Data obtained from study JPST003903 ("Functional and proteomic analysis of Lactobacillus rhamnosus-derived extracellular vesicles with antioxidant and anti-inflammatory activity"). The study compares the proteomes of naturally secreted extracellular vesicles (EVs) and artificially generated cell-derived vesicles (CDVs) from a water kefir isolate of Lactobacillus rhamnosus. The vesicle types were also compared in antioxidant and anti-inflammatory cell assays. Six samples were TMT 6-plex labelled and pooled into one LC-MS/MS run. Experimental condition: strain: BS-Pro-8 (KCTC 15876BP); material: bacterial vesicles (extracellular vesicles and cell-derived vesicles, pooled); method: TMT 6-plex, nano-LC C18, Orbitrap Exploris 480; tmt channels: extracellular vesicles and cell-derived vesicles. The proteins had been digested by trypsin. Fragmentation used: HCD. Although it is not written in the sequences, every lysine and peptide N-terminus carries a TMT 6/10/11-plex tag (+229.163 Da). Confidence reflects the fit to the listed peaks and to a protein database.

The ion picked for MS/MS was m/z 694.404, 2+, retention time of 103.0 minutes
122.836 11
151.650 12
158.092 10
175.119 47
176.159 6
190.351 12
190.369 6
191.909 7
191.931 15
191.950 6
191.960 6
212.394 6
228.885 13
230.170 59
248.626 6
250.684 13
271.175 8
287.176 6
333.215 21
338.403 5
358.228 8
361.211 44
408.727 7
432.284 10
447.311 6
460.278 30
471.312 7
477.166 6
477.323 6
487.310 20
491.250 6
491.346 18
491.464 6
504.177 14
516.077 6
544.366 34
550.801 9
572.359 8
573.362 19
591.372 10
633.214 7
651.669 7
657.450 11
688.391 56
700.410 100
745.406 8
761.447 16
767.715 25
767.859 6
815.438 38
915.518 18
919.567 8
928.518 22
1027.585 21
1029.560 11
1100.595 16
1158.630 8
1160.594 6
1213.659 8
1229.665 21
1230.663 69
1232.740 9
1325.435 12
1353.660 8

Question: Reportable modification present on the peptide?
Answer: Yes. Present: deamidation on N4.

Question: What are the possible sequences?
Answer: {"MVLN[Deamidated]GAVNAIR": "99%"}

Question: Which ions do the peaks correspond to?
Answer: y1-NH3 = 158.092 | y1 = 175.119 | intact tag = 230.170 | y2-NH3 = 271.175 | a1 = 333.215 | b1 = 361.211 | a2 = 432.284 | b2 = 460.278 | b3 = 573.362 | b4 = 688.391 | y7 = 700.410 | b5 = 745.406 | y8 = 815.438 | b7 = 915.518 | y9 = 928.518 | y10 = 1027.585 | b8 = 1029.560 | b9 = 1100.595

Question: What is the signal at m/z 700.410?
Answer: m/z 700.410, ion y7, the last 7 residues (GAVNAIR), charge 1+.

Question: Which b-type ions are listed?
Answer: b1, b2, b3, b4, b5, b7, b8 and b9.

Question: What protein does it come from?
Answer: ABC transporter ATP-binding protein (HWN39_03955, A0A7Y7QEK8), residues 207 to 217; the same sequence is also encoded elsewhere (other genes: 2).